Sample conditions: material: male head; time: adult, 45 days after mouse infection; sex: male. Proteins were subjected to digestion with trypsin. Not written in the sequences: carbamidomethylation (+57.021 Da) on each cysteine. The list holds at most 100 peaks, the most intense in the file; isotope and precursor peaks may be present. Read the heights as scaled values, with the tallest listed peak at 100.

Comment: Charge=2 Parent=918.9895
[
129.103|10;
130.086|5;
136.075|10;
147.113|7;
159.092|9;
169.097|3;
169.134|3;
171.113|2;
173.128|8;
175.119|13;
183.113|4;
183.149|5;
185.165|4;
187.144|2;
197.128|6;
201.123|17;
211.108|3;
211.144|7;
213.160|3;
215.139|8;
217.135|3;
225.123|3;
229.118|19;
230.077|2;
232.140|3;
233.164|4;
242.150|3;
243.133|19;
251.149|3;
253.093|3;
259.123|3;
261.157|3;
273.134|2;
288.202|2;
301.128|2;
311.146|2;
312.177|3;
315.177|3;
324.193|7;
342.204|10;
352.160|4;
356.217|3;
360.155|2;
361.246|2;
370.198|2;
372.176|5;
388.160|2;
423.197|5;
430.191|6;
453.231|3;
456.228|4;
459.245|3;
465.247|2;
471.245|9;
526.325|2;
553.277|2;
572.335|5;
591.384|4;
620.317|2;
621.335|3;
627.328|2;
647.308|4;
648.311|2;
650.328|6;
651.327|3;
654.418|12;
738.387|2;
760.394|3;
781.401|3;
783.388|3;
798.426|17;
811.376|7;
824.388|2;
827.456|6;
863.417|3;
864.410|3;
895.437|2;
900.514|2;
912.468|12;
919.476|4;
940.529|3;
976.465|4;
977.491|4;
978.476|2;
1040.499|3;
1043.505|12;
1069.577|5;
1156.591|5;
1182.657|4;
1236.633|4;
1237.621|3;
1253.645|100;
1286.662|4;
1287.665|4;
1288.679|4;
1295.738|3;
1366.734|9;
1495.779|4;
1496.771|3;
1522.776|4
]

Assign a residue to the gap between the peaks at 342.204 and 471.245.
gap=129.041; residue=glutamate (E); residue mass=129.043

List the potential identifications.
EVIELPLMNPELFHR
Certainty: 0.99
Runners-up: none close

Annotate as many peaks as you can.
- 1253.645: y10
- 243.133: IE internal
- 229.118: b2
- 798.426: y6
- 201.123: a2
- 175.119: y1
- 912.468: y7
- 1043.505: y8
- 342.204: b3
- 1366.734: y11
- 471.245: b4
- 215.139: IE-CO internal
- 324.193: b3-H2O
- 211.144: LP internal
- 183.149: LP-CO internal
- 1156.591: y9
- 572.335: y4
- 233.164: LF-CO internal
- 185.165: VI-CO internal
- 1236.633: y10-NH3
- 1495.779: y12
- 456.228: PLMN internal
- 225.123: IE-H2O internal
- 356.217: IEL internal
- 213.160: VI internal
- 453.231: b4-H2O
- 211.108: b2-H2O
- 1496.771: y12 13C
- 781.401: y6-NH3
- 261.157: LF internal
- 459.245: y3
- 312.177: y2
- 895.437: y7-NH3
- 553.277: PLMNP internal
- 627.328: y10 2+

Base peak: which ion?
The peak at m/z 1253.645 comes from y10, that is, the last 10 residues (PLMNPELFHR), charge 1+.